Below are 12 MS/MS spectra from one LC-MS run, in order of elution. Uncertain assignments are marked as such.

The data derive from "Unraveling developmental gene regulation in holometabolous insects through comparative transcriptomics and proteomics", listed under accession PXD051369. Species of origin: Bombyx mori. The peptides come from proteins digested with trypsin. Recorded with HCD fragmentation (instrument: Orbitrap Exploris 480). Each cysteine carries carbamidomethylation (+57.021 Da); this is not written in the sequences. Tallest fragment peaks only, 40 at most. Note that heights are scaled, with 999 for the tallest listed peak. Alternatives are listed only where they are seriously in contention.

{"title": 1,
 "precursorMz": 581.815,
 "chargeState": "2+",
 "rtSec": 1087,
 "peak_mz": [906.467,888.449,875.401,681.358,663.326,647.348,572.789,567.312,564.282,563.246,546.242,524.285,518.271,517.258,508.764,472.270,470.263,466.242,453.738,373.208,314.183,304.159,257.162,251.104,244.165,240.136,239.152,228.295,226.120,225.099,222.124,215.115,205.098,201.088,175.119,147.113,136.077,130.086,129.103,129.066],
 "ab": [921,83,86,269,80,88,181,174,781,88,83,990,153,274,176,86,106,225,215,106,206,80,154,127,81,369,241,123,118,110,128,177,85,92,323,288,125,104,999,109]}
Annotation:
ion	m/z
y1 +K	147.11
y3 +PE	373.21
y4 +P	470.26
y5 +P	567.31
y7 +GG	681.36
y9 +PQ	906.47
y9 2+	453.74
b2 +KQ	257.16
b10 2+	508.76
y1-H2O	129.10
y1-NH3	130.09
y6-NH3 2+	304.16
y9-H2O	888.45
b2-H2O	239.15
b2-NH3	240.14
Assignment: KQPQGGPPPEK
Estimated probability: 0.95
Backbone bonds with an ion: 6 of 10; Protein's organism: Bombyx mori

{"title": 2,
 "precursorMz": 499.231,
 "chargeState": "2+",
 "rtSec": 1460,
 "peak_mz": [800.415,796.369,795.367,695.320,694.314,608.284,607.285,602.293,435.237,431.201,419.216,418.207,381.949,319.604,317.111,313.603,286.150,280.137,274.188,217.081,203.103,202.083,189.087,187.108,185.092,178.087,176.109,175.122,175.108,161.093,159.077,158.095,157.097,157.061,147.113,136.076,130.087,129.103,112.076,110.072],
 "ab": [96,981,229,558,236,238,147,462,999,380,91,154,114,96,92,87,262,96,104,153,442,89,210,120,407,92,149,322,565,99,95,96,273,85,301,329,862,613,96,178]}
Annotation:
ion	m/z
y1 +R	175.12
y3 +PY	435.24
y5 +GD	607.29
y6 +S	694.31
y7 +T	795.37
b2 +TT	203.10
y1-NH3	158.10
y3-NH3	418.21
b2-H2O	185.09
a2	175.11
Imm-Y	136.08
a2 M+1	176.11
Assignment: TTTSGDPYR
Estimated probability: 0.80
Other possibilities: something else (confidence 0.20)

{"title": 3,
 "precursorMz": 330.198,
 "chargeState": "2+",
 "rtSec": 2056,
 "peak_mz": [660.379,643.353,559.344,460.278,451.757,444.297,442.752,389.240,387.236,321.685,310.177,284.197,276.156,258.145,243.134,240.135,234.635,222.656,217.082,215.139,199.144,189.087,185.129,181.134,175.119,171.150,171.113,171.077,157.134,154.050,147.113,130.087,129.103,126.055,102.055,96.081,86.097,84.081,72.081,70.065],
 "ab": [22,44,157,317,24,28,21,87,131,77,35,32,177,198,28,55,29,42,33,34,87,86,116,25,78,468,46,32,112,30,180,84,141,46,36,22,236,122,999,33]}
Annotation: none
Assignment: not identified

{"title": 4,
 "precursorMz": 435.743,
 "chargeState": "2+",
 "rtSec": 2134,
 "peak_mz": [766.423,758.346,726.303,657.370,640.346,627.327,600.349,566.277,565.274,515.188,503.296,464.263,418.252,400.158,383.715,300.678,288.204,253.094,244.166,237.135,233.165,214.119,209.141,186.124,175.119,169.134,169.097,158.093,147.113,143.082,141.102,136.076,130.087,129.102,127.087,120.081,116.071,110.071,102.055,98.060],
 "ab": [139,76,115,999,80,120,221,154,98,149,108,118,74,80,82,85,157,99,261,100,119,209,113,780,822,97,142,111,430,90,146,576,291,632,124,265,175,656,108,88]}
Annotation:
ion	m/z
y1 +R	175.12
y2 +I	288.20
y5 +SGA	503.30
y6 +P	600.35
y6 2+	300.68
y7 +G	657.37
b2 +NV	214.12
y1-NH3	158.09
y7-NH3	640.35
b7-H2O	565.27
a2	186.12
Assignment: NVGPSGAIR
Estimated probability: 0.90
Backbone bonds with an ion: 5 of 8

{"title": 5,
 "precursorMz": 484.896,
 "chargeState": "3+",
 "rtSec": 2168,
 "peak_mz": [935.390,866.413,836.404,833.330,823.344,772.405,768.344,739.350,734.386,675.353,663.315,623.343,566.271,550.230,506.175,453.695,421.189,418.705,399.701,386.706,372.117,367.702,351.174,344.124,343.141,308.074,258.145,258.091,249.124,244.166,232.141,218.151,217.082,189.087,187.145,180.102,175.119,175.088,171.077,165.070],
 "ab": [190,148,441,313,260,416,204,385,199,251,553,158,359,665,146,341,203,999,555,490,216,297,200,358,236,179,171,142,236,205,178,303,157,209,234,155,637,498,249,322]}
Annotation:
ion	m/z
y1 +R	175.12
y7	935.39
Assignment: LKEFSDEYHER
Estimated probability: 0.30
Other possibilities: MSSKIDCNARDR (confidence 0.10); something else (confidence 0.60)
Likely co-fragmented peptide: M(+15.99)CIEMDR (2+, m/z 485.69): b2 308.07, y3 421.19, y4 550.23, y5 663.32, y6 823.34

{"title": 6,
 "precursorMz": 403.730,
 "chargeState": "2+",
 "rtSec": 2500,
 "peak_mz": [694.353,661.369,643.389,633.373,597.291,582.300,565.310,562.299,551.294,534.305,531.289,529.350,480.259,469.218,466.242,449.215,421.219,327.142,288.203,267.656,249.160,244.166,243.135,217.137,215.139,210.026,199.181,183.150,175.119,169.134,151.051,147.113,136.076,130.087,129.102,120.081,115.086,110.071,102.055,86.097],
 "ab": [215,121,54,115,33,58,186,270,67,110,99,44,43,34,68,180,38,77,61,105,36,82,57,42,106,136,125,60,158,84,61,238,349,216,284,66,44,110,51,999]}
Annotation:
ion	m/z
y1 +R	175.12
y4 +AYA	480.26
y5 +A	551.29
a2	115.09
Imm-L/I	86.10
Imm-Y	136.08
Assignment: AALAAYAR
Estimated probability: 0.65
Other possibilities: something else (confidence 0.35)

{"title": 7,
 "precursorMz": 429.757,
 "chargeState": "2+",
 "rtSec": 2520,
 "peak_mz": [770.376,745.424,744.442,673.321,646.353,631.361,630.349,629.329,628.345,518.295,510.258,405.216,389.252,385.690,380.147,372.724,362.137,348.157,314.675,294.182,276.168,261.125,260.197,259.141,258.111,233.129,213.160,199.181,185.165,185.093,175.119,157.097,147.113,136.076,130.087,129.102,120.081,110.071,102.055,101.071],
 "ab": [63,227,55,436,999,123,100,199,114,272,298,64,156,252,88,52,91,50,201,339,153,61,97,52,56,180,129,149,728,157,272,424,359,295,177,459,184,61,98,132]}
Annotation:
ion	m/z
y1 +R	175.12
y2 +T	276.17
y3 +L	389.25
y4 +E	518.30
y5 +Q	646.35
y6 +V	745.42
b2 +LV	213.16
y2-NH3	259.14
y5-H2O	628.35
y5-NH3	629.33
y5-H2O 2+	314.68
a2	185.17
internal-QE	258.11
Imm-Q	101.07
Imm-E	102.06
Assignment: LVQELTR
Estimated probability: 0.95
Backbone bonds with an ion: 6 of 6

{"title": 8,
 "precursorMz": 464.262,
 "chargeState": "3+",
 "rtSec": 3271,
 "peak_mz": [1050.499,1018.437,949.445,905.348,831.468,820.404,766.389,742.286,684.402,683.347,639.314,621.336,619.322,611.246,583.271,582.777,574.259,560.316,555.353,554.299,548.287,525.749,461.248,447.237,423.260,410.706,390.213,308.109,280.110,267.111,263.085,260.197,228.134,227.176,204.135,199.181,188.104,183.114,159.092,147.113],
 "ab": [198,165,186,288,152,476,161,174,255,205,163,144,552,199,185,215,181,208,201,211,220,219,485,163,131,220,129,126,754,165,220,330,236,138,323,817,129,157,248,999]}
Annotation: none
Assignment: none found

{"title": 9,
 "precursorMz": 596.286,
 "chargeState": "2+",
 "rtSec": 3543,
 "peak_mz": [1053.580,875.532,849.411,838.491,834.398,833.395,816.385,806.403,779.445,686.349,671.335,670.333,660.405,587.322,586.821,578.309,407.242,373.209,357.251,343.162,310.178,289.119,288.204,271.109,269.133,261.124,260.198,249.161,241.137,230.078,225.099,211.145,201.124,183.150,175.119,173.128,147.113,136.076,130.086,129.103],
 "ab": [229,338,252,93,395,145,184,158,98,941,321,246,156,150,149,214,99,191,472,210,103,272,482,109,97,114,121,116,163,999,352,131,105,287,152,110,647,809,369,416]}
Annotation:
ion	m/z
y1 +R	175.12
y2 +I	288.20
y6	686.35
y7 +Y	849.41
b2 +DN	230.08
b3 +L	343.16
Imm-Y	136.08
Assignment: DNLYPEGDIR
Estimated probability: 0.80
Other possibilities: something else (confidence 0.20)

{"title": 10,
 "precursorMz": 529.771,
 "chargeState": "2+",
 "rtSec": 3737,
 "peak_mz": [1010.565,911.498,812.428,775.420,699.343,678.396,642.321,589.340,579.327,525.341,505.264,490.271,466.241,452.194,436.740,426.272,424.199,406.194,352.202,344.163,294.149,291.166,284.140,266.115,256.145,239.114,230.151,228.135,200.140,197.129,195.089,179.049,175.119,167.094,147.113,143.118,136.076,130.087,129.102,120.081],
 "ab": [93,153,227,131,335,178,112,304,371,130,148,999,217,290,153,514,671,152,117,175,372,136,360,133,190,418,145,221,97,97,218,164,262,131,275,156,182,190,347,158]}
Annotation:
ion	m/z
y1 +K	147.11
y2 +M(+15.99)	294.15
y4 +PV	490.27
y5 +V	589.34
y6 +W	775.42
y7 2+ +P	436.74
y1-H2O	129.10
y1-NH3	130.09
y2-CH4SO	230.15
y4-CH4SO	426.27
y5-CH4SO	525.34
b3-H2O	266.12
b4-H2O	452.19
internal-PVM(+15.99)	344.16
internal-PWVPV	579.33
Assignment: EGPWVPVM(+15.99)K
Estimated probability: 0.98
Backbone bonds with an ion: 6 of 8

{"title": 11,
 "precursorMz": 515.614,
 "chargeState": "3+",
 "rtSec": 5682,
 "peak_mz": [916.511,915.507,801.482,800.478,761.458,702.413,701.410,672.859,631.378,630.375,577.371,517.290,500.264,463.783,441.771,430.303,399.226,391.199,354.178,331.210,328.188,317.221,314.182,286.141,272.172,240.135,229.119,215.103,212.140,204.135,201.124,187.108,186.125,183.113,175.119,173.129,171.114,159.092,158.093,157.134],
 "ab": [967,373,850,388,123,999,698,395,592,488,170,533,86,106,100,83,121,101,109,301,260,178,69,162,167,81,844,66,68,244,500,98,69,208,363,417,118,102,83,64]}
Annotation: none
Assignment: none found

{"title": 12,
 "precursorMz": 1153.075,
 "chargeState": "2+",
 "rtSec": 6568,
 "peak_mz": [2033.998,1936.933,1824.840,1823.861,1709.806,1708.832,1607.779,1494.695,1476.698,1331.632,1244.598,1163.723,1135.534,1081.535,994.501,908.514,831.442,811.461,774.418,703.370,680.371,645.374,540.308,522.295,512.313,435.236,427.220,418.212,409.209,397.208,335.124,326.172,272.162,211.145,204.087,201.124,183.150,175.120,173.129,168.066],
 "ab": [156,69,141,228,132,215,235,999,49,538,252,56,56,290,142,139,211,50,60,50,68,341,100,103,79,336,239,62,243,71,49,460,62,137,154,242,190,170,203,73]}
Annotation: none
Assignment: unknown